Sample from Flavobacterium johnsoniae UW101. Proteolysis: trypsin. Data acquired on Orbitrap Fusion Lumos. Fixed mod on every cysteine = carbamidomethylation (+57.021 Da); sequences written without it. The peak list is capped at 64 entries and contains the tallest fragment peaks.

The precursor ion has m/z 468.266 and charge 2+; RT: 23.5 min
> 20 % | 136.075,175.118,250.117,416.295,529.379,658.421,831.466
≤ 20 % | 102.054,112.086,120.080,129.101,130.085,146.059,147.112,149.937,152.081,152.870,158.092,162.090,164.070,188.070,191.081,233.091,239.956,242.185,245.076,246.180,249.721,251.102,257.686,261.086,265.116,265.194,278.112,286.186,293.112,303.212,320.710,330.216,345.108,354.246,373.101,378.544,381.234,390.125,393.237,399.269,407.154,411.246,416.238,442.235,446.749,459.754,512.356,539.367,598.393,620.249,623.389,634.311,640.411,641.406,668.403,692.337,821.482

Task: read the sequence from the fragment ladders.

The precursor at m/z 468.266 with charge 2+ has a neutral mass of 934.517 Da.

y series, reading in from the C-terminus, initial value water plus a proton (19.018):
y1 175.118: +156.100 = R
y2 303.212: +128.094 = K
y3 416.295: +113.083 = L/I
y4 529.379: +113.084 = L/I
y5 658.421: +129.042 = E
y6 821.482: +163.061 = Y
Delta (MH+ - last y): 114.04 = N

b series, N-terminal end first, starting from the mass of a proton (1.007):
b2 278.112: +277.105 = a mass that would fit N + Y
b3 407.154: +129.042 = E

It matches NYELLKR, which is 934.524 Da by calculation. Telling L from I takes more than these masses.

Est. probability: 99%
Assignments: imm. E (102.054), imm. R-NH3 (112.086), imm. Y (136.075), y1-NH3 (158.092), y1 (175.118), int LK (242.185), a2 (250.117), b2-NH3 (261.086), int YE-CO (265.116), y4++ (265.194), b2 (278.112), y2-NH3 (286.186), int YE (293.112), y2 (303.212), y5-H2O++ (320.710), b3-NH3 (390.125), y3-NH3 (399.269), b3 (407.154), y6++ (411.246), y3 (416.295), p-NH3++ (459.754), y4-NH3 (512.356), y4 (529.379), y5-H2O (640.411), y5 (658.421), y6 (821.482)